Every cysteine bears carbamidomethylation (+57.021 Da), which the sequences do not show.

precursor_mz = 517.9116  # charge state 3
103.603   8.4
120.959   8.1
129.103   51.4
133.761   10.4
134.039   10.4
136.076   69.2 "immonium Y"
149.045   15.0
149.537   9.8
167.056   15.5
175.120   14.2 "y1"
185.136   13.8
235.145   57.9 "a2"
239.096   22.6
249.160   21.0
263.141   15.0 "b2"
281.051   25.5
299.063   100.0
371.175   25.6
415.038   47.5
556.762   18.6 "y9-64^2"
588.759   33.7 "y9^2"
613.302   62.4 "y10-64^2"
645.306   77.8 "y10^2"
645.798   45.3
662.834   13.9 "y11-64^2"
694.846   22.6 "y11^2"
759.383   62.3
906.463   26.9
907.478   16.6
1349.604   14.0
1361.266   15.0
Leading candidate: YVLSM[+15.9949]SEERHER 0.90
PTMs: oxidation on M5; Precursor error: -1.1 ppm; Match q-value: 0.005; Taxon: Homo sapiens; Observed mass: 1550.713 Da; Residues the ladder does not order: S4-E11

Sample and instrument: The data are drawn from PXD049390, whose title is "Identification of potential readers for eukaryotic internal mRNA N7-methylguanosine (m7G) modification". Material from Homo sapiens was analysed. The sample: strain: HepG2; material: cell lysate; extract: biotinylated RNA probe streptavidin pull-down; fraction: gel band 05. Proteolysis was carried out with trypsin. The mass spectrometer was Orbitrap Fusion Lumos.